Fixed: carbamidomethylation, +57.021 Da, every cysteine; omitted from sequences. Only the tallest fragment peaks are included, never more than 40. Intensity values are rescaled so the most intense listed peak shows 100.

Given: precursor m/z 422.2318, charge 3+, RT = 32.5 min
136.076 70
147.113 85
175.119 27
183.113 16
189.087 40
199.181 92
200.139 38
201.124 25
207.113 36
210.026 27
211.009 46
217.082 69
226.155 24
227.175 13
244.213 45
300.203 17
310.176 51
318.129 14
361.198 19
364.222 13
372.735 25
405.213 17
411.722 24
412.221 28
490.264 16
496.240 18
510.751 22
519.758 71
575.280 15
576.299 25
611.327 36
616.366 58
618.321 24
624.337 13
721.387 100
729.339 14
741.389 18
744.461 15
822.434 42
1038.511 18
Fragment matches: 147.113: y1, 310.176: y2, 496.240: y4, 624.337: y5, 721.387: y6, 361.198: y6++, 822.434: y7, 411.722: y7++, 1038.511: y9, 519.758: y9++, 576.299: y10++, 227.175: b2, 510.751: y9-H2O++, 199.181: a2, 183.113: internal-LS-H2O, 189.087: internal-SE-CO, 201.124: internal-LS, 217.082: internal-SE, 226.155: internal-PK, 318.129: internal-SET, 412.221: internal-PKGE, 575.280: internal-PKGEY, 136.076: Imm-Y
ID: LLSETPKGEYK [99%]
Modifications: none
Chemical formula: C57H93N13O19
Calculated mass: 1263.6711 Da
Explained intensity: 65%
Source protein: TNase-like domain-containing protein (EHI_005150, C4M0A8)
Protein positions: 466-476
Organism: Entamoeba histolytica
Precursor neutral mass: 1263.674 Da
Residues whose order the peaks leave open: S3-E4, G8-E9

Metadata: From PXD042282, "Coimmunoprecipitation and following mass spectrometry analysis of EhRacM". Source organism: Entamoeba histolytica HM-1:IMSS. Sample conditions: strain: HM-1:IMSS; material: trophozoites; genotype: empty vector (pEhEx-HA mock); treatment: DSP crosslinking; medium: BIS medium; extract: anti-HA co-immunoprecipitation eluate. The protein sample was treated with trypsin for digestion. The experiment used Orbitrap Fusion Lumos as its mass spectrometer.